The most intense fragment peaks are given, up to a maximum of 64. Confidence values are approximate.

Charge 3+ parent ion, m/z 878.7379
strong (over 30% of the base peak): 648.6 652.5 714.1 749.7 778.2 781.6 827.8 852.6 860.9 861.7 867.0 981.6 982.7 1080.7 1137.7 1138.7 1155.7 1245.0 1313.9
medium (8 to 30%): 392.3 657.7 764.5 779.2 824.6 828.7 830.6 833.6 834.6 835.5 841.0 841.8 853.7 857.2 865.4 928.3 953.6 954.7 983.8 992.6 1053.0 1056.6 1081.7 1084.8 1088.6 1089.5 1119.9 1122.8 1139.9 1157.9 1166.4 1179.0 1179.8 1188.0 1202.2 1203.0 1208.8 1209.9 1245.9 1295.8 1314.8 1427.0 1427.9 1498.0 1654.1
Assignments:
y4+ 392.3
b12-H2O++ 648.6
y6+ 652.5
b12++ 657.7
b13++ 714.1
b14++ 749.7
y7-NH3+ 764.5
b15++ 778.2
y7+ 781.6
b7+ 824.6
b16++ 827.8
y8-H2O+ 834.6
y17++ 841.8
y8+ 852.6
y8+ isotope 853.7
b8+ 953.6
b8+ isotope 954.7
y9+ 981.6
y9+ isotope 982.7
y10+ 1080.7
y10+ isotope 1081.7
b9+ 1084.8
y11+ 1137.7
y11+ isotope 1138.7
b10+ 1155.7
y23++ 1188.0
y12+ 1208.8
y12+ isotope 1209.9
b24++ 1245.0
b12-H2O+ 1295.8
b12+ 1313.9
b12+ isotope 1314.8
b13+ 1427.0
b13+ isotope 1427.9
b14+ 1498.0
b16+ 1654.1
Matches:
1. FLSEFEAEMASALAGVEAEMESGTK (99%)
Elemental formula: C113H176N26O42S2
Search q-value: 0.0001
Observed mass: 2633.192 Da

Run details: Source species: Selaginella moellendorffii. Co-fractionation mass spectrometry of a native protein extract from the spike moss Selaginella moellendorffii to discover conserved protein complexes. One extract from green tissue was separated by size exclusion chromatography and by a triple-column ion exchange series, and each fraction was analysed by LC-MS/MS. The peptides result from digestion with trypsin. The data come from Orbitrap Fusion Lumos. Expect fragment mass errors of up to 0.5 m/z.